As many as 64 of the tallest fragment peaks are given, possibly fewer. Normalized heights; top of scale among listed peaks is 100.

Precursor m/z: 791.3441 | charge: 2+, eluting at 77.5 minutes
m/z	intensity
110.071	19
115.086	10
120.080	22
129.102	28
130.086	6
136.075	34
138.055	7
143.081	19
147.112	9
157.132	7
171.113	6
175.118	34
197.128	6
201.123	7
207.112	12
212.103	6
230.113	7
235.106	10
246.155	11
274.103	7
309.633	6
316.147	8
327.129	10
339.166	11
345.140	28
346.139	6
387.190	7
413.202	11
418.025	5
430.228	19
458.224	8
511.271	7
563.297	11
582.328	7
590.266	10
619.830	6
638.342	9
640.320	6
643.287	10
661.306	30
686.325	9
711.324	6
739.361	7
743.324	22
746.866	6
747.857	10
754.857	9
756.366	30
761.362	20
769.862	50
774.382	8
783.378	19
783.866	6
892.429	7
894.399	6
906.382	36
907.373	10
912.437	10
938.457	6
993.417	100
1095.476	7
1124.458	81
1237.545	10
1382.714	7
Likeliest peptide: AASDLMSYCEQHAR 0.99
Modified residues: none; Chemical formula: C64H100N20O23S2; Calculated monoisotopic mass: 1580.6712 Da; Mass error: +1.6 ppm; Protein: Guanine nucleotide-binding protein G(I)/G(S)/G(O) subunit gamma-7 (GNG7, O60262); Position in protein: 31-44; Protein's organism: Homo sapiens; Observed mass: 1580.674 Da; Residues whose order the peaks leave open: Q11-H12
Annotated peaks: 110.071 is imm H, 115.086 is a2, 136.075 is imm Y, 143.081 is b2, 175.118 is y1, 212.103 is b3-H2O, 230.113 is b3, 246.155 is y2, 274.103 is internal ASD, 316.147 is internal SDL, 327.129 is b4-H2O, 345.140 is b4, 430.228 is a5, 458.224 is b5, 511.271 is y4, 640.320 is y5, 743.324 is y6, 906.382 is y7, 993.417 is y8, 1124.458 is y9, 1237.545 is y10

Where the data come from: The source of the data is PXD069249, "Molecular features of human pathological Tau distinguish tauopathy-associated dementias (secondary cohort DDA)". Biological source: Homo sapiens. Pathological Tau was isolated from post-mortem brain tissue of people with different tauopathies to find disease-specific molecular features. This subset compares progressive supranuclear palsy, corticobasal degeneration and Pick's disease in one brain region (Brodmann area 39). Conditions of this sample: material: brain tissue, Brodmann area 39; extract: sarkosyl-insoluble fraction; clinical group: progressive supranuclear palsy. The protein sample was treated with trypsin for digestion. Spectra from Q Exactive HF, fragmentation method HCD.